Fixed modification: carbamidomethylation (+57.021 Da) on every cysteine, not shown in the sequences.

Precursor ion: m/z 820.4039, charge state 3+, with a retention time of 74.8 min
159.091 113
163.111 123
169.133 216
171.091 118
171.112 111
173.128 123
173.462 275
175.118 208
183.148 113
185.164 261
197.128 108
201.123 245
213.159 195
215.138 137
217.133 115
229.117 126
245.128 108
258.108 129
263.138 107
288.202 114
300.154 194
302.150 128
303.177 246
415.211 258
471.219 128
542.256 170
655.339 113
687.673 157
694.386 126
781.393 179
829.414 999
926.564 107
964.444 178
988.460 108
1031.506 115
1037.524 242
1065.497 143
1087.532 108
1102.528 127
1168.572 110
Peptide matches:
#1 AADAAAAIGEGLQAFCIPGSVADQR: high, 90%
Molecular formula: C104H167N31O36S | Theoretical neutral mass: 2458.1911 Da | Precursor error: -0.5 ppm | Matched intensity: 39% | Neutral mass: 2458.190 Da | Specificity: one end was not made by the enzyme | Residues the ladder does not order: A1-D3, G9-G11, L12-F15, C16-I17, P18-D23
Ions assigned:
159.091 113 ?
163.111 123 ?
169.133 216 ?
171.091 118 ?
171.112 111 ?
173.128 123 ?
173.462 275 ?
175.118 208 y1
183.148 113 ?
185.164 261 ?
197.128 108 ?
201.123 245 ?
213.159 195 ?
215.138 137 ?
217.133 115 ?
229.117 126 ?
245.128 108 ?
258.108 129 b3
263.138 107 ?
288.202 114 ?
300.154 194 int IGE
302.150 128 ?
303.177 246 y2
415.211 258 y8(2+)
471.219 128 b6
542.256 170 b7
655.339 113 b8
687.673 157 ?
694.386 126 ?
781.393 179 y14(2+)
829.414 999 y8
926.564 107 ?
964.444 178 ?
988.460 108 ?
1031.506 115 ?
1037.524 242 ?
1065.497 143 ?
1087.532 108 ?
1102.528 127 y10
1168.572 110 ?

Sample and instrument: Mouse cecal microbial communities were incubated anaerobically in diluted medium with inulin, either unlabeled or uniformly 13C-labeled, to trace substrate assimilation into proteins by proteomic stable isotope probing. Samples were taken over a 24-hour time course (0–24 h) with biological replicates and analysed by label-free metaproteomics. Proteins were cut into peptides with trypsin. Instrument = Orbitrap Fusion; fragmentation = HCD.